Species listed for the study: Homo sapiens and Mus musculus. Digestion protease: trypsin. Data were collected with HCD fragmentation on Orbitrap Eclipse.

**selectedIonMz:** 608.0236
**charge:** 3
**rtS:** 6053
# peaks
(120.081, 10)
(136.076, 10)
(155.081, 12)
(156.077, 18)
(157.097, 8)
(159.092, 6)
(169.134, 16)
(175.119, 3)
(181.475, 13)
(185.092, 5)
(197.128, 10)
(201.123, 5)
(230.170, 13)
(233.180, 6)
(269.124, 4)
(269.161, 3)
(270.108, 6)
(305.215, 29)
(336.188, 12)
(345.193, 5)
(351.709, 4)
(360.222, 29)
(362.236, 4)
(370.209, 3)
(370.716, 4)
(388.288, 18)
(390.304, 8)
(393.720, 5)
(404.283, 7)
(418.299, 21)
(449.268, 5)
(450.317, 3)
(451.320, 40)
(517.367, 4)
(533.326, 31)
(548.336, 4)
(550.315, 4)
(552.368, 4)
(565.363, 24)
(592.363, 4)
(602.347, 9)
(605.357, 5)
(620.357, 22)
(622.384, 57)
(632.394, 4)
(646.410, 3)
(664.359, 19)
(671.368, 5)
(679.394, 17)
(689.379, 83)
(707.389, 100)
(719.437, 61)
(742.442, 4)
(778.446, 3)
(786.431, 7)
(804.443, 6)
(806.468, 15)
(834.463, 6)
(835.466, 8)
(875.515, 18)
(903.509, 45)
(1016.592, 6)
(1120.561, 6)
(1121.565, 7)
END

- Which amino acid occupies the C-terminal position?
  Lysine, symbol K.

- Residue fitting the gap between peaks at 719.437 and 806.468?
  Peak-to-peak difference 87.031; matches serine (S), residue mass 87.032.

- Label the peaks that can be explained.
  451.320,y1
565.363,y2
622.384,y3
719.437,y4
360.222,y4++
806.468,y5
418.299,b1
533.326,b2
620.357,b3
707.389,b4
804.443,b5
903.509,b6
1016.592,b7
548.336,y2-NH3
605.357,y3-NH3
351.709,y4-NH3++
689.379,b4-H2O
786.431,b5-H2O
390.304,a1
592.363,a3
679.394,a4
875.515,a6
602.347,parent-NH3+++
155.081,internal PG
157.097,internal SP-CO
169.134,internal PV-CO
185.092,internal SP
197.128,internal PV
201.123,internal LS
269.124,internal PGN
305.215,intact tag

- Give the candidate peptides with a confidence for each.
  (tmtpro)-LDSSPVLSPGNK(tmtpro) (almost certain)

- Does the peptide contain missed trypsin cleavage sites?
  No site was missed.

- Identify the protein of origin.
  Misshapen-like kinase 1 (Mink1, Q9JM52, Mus musculus), residues 743 to 754.